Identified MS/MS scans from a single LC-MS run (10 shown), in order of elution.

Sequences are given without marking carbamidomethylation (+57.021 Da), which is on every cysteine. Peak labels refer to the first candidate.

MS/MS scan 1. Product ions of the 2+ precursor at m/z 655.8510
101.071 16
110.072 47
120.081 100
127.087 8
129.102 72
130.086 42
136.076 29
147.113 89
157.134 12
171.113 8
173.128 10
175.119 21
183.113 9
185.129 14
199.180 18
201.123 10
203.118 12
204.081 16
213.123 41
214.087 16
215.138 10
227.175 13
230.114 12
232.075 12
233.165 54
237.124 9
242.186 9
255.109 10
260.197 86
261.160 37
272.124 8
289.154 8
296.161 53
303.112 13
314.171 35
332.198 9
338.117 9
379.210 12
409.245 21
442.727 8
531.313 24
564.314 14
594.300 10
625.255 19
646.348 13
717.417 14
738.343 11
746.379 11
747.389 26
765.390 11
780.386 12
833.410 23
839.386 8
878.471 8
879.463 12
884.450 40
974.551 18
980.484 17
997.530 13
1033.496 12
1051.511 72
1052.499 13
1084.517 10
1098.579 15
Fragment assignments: 147.113 = y1; 260.197 = y2; 1051.511 = b10; 129.102 = y1-H2O; 296.161 = b3-H2O; 110.072 = immonium H; 130.086 = y1-NH3; 213.123 = b2; 884.450 = y8; 314.171 = b3; 747.389 = y7; 531.313 = y5; 409.245 = b4-H2O; 1098.579 = y10; 564.314 = b5; 185.129 = a2; 997.530 = y9; 879.463 = b8; 780.386 = b7; 1033.496 = b10-H2O; 201.123 = internal-VT; 173.128 = internal-VT-CO; 215.138 = internal-TL; 242.186 = y2-H2O; 183.113 = internal-VT-H2O; 272.124 = internal-DVG; 442.727 = y8++
Proposed peptides:
1. [Acetyl]-AVTLHTDVGDIK (prob. 0.99)
Modified residues: acetylation on the N-terminus; Stretches of unproven order: A1-V2, T6-D7, G9-D10

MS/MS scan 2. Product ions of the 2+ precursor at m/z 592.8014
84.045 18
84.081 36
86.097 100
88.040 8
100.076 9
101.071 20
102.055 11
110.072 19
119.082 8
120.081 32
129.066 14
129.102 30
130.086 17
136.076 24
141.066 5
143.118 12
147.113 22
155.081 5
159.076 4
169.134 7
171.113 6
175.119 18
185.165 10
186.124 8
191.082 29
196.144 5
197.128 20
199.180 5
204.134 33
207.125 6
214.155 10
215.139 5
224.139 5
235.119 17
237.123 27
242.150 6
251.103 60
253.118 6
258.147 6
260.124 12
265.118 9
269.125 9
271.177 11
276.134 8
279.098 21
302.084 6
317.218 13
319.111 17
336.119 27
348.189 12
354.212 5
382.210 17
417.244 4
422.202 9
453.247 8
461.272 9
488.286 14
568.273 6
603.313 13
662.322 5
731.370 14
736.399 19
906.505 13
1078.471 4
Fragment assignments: 86.097 = immonium L/I; 251.103 = a2; 84.081 = immonium K-NH3; 120.081 = immonium F; 129.102 = y1-H2O; 336.119 = b3; 136.076 = immonium Y; 147.113 = y1; 279.098 = b2; 101.071 = immonium Q; 736.399 = y6; 84.045 = immonium Q-NH3; 130.086 = y1-NH3; 906.505 = y8; 348.189 = y3; 461.272 = y4; 88.040 = a1
Proposed peptides:
1. DYGIFQINSK (prob. 0.99)
Modified residues: none; Stretches of unproven order: D1-Y2, F5-Q6, N8-S9

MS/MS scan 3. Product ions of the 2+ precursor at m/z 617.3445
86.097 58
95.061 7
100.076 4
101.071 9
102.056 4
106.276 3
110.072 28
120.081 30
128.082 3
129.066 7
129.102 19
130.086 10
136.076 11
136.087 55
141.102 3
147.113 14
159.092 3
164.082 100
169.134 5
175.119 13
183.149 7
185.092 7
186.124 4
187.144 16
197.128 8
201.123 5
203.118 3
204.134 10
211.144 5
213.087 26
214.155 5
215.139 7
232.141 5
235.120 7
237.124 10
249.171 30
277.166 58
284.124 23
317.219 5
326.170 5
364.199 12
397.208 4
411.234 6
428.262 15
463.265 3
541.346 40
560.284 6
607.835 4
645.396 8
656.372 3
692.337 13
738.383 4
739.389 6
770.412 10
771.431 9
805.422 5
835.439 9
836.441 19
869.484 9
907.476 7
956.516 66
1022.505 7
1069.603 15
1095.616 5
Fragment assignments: 86.097 = immonium L/I; 129.102 = y1-H2O; 187.144 = a2; 147.113 = y1; 130.086 = y1-NH3; 645.396 = y7; 197.128 = b2-H2O; 215.139 = b2; 201.123 = y2-NH3; 317.219 = y3
Proposed peptides:
1. TLM[Oxidation]NLGSLAVAK (prob. 0.90)
Modified residues: oxidation on M3; Stretches of unproven order: T1-L2, M3-L5, G6-A9, V10-A11
Likely co-fragmented peptide: IPDAPPTM[Oxidation]VFK/2 at m/z 616.32, with 211.144 = b2; 326.170 = b3; 397.208 = b4; 738.383 = y6; 835.439 = y7

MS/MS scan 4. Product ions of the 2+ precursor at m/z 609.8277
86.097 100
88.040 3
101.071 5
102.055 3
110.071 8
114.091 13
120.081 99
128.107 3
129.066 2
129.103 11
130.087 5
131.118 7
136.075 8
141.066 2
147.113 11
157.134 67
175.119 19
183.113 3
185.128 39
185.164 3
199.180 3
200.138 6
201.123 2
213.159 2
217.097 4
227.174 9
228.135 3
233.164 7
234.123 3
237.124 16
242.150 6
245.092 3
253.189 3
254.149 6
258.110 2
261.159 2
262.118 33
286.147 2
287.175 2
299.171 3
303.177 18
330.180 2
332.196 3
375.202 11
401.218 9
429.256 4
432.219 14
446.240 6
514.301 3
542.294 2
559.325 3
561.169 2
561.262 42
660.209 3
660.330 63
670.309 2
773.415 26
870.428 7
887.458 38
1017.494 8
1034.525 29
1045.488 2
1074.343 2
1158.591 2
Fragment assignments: 86.097 = immonium L/I; 120.081 = immonium F; 157.134 = a2; 660.330 = y5; 561.262 = y4; 185.128 = b2; 887.458 = y7; 262.118 = internal-FN; 1034.525 = y8; 773.415 = y6; 175.119 = y1; 303.177 = y2; 432.219 = y3; 375.202 = internal-LFN; 1017.494 = y8-NH3; 233.164 = internal-LF-CO; 870.428 = y7-NH3; 446.240 = b4; 200.138 = internal-NL-CO; 101.071 = immonium Q; 234.123 = internal-FN-CO; 228.135 = internal-NL; 102.055 = immonium E; 332.196 = b3; 185.164 = internal-LV-CO; 559.325 = b5; 286.147 = y2-NH3; 213.159 = internal-LV; 261.159 = internal-LF; 258.110 = internal-EQ; 542.294 = b5-NH3
Proposed peptides:
1. ALFNLVEEQR (prob. 0.99)
Modified residues: none; Stretches of unproven order: A1-L2

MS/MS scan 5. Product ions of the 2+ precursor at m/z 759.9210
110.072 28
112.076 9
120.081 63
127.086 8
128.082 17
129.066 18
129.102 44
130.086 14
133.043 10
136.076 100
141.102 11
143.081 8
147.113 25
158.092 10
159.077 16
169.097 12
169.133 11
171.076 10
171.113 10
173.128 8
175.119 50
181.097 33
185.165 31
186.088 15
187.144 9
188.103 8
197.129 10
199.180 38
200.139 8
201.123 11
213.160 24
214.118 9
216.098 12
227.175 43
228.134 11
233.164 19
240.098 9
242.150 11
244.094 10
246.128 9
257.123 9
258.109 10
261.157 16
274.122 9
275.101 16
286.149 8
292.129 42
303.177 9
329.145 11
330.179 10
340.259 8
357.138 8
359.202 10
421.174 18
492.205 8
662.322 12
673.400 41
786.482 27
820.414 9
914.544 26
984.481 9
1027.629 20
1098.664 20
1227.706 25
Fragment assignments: 136.076 = immonium Y; 175.119 = y1; 292.129 = b2; 673.400 = y6; 786.482 = y7; 914.544 = y8; 1227.706 = y11; 1027.629 = y9; 1098.664 = y10; 421.174 = b3; 275.101 = b2-NH3; 329.145 = internal-QEA; 158.092 = y1-NH3; 274.122 = b2-H2O; 492.205 = b4
Proposed peptides:
1. YQEALQLGSQLLR (prob. 0.99)
Modified residues: none; Stretches of unproven order: Y1-Q2, G8-L12

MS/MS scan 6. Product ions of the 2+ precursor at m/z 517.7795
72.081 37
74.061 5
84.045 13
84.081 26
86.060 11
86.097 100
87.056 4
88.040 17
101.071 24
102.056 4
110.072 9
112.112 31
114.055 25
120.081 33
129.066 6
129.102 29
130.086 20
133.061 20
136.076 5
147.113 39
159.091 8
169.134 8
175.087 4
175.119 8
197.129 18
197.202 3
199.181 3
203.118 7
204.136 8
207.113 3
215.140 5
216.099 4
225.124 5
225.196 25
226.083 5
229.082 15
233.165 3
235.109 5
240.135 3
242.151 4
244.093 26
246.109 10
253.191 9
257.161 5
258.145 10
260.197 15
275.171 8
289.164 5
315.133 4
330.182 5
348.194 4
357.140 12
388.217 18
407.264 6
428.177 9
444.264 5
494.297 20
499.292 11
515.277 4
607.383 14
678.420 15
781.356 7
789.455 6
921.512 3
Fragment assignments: 86.097 = immonium L/I; 147.113 = y1; 120.081 = immonium F; 129.102 = y1-H2O; 84.081 = immonium K-NH3; 244.093 = internal-DQ; 114.055 = b1; 101.071 = immonium Q; 494.297 = y4; 130.086 = y1-NH3; 88.040 = immonium D; 678.420 = y6; 260.197 = y2; 229.082 = b2; 607.383 = y5; 84.045 = immonium Q-NH3; 357.140 = b3; 86.060 = a1; 428.177 = b4; 407.264 = y3; 789.455 = y7-NH3; 330.182 = internal-ISF-H2O; 235.109 = internal-SF; 315.133 = internal-DQA; 348.194 = internal-ISF; 216.099 = internal-DQ-CO; 207.113 = internal-SF-CO; 921.512 = y8
Proposed peptides:
1. [Acetyl]-ADQAISFLK (prob. 0.99)
Modified residues: acetylation on the N-terminus; Stretches of unproven order: none

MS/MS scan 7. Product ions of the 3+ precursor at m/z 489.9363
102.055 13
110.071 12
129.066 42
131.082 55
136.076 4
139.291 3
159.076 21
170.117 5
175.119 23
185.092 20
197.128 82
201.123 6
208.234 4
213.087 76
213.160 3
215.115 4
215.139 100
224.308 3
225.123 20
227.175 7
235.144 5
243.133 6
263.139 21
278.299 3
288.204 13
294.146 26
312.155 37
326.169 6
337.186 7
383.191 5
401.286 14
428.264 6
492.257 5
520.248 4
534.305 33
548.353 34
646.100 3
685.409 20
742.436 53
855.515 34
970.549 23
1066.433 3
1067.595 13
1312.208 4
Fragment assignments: 215.139 = a2; 213.087 = internal-PD; 131.082 = internal-SA-CO; 742.436 = y6; 312.155 = b3-H2O; 855.515 = y7; 548.353 = y4; 534.305 = y9++; 175.119 = y1; 970.549 = y8; 159.076 = internal-SA; 225.123 = b2-H2O; 685.409 = y5; 185.092 = internal-PD-CO; 401.286 = y3; 288.204 = y2; 1067.595 = y9; 102.055 = a1; 110.071 = immonium H; 227.175 = internal-LL; 201.123 = internal-IS; 243.133 = b2; 428.264 = y7++; 326.169 = internal-PDL; 383.191 = b4-H2O; 520.248 = internal-PDLGH
Proposed peptides:
1. EISAPDLGHFLLR (prob. 0.99)
Modified residues: none; Stretches of unproven order: E1-I2, S3-A4

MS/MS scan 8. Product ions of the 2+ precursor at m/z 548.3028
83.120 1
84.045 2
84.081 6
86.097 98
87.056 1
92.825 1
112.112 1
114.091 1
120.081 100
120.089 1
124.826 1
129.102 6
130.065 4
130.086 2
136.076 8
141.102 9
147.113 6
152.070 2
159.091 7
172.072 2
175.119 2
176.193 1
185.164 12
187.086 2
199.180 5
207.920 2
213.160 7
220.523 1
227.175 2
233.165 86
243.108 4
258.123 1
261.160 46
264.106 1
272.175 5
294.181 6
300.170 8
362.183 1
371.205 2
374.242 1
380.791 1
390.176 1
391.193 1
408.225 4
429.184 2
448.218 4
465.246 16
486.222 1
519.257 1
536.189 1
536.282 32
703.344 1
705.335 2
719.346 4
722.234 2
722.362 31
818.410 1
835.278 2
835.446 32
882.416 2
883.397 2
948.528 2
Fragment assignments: 120.081 = immonium F; 86.097 = immonium L/I; 233.165 = a2; 261.160 = b2; 835.446 = y7; 536.282 = y5; 722.362 = y6; 465.246 = y4; 300.170 = internal-LW; 159.091 = immonium W; 129.102 = y1-H2O; 147.113 = y1; 294.181 = y2; 84.081 = immonium K-NH3; 272.175 = internal-LW-CO; 199.180 = internal-LL-CO; 243.108 = internal-AGN; 408.225 = y3; 448.218 = y4-NH3; 172.072 = internal-GN; 130.086 = y1-NH3; 948.528 = y8; 705.335 = y6-NH3; 227.175 = internal-LL; 371.205 = internal-LWA; 258.123 = internal-WA; 390.176 = internal-AGNF; 87.056 = immonium N; 374.242 = b3; 391.193 = y3-NH3; 519.257 = y5-NH3
Proposed peptides:
1. FLLWAGNFK (prob. 0.99)
Modified residues: none; Stretches of unproven order: none

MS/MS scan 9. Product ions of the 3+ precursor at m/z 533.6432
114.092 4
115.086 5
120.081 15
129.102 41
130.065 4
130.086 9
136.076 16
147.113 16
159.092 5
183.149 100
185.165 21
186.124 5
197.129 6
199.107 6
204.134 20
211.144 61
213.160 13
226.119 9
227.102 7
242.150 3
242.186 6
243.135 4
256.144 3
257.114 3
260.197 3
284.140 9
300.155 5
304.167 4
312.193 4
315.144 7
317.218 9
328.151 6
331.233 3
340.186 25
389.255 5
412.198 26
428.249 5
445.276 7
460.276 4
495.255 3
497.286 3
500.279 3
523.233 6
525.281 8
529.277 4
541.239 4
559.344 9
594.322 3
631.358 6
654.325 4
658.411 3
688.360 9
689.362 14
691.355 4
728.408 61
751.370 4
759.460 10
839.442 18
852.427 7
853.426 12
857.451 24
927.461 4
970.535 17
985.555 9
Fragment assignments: 129.102 = y1-H2O; 147.113 = y1; 120.081 = immonium F; 759.460 = y7; 559.344 = y5; 985.555 = y9; 130.086 = y1-NH3; 242.186 = b2; 186.124 = b3-H2O++; 389.255 = b3; 460.276 = y4; 260.197 = y2; 331.233 = y3; 658.411 = y6
Proposed peptides:
1. LKFPQPETVVEALK (prob. 0.90)
Modified residues: none; Stretches of unproven order: L1-K2, P4-Q5, P6-E7

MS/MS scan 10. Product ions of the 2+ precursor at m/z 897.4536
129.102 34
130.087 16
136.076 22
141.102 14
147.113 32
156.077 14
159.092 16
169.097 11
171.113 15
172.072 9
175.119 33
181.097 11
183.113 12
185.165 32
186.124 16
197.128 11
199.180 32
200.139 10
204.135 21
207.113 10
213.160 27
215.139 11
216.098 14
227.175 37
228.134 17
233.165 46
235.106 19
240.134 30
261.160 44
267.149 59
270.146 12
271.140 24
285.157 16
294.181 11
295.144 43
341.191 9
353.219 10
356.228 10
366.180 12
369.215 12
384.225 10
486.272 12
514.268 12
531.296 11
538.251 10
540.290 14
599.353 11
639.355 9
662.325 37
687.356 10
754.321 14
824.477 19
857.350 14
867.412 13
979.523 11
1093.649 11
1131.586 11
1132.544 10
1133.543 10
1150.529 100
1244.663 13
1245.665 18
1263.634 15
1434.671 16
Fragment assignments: 1150.529 = y10; 233.165 = a2; 261.160 = b2; 129.102 = y1-H2O; 147.113 = y1; 271.140 = internal-VGN; 1434.671 = y13; 285.157 = internal-GNL; 130.087 = y1-NH3; 754.321 = y6; 867.412 = y7; 514.268 = b5-NH3; 531.296 = b5; 294.181 = y2; 384.225 = internal-VGNL; 538.251 = y4
Proposed peptides:
1. LFVGNLPADITDEDFK (prob. 0.99)
Modified residues: none; Stretches of unproven order: L1-F2, G4-N5, P7-D9, T11-D12, E13-D14

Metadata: Sampled organism(s): Taeniopygia guttata. The study characterises the germline-restricted chromosome (GRC) of the zebra finch and tests whether GRC-linked gene paralogs are translated. Testes from seven males and ovaries from two females were analysed by gel-fractionated shotgun proteomics, searching for peptides specific to GRC-linked versus autosomal paralogs. Gonads dounced in RIPA buffer, 150 µg protein run on NuPAGE gel, 4 molecular-weight fractions per sample, in-gel trypsin digestion, StageTip desalting; EASY-nLC 1200 C18 215-min gradient, Q Exactive HF Top20 DDA, MaxQuant LFQ. Sample conditions: run type: fraction series; extract: RIPA buffer protein extract, SDS-PAGE in-gel tryptic digest. The protease here was trypsin. Fragmentation = HCD.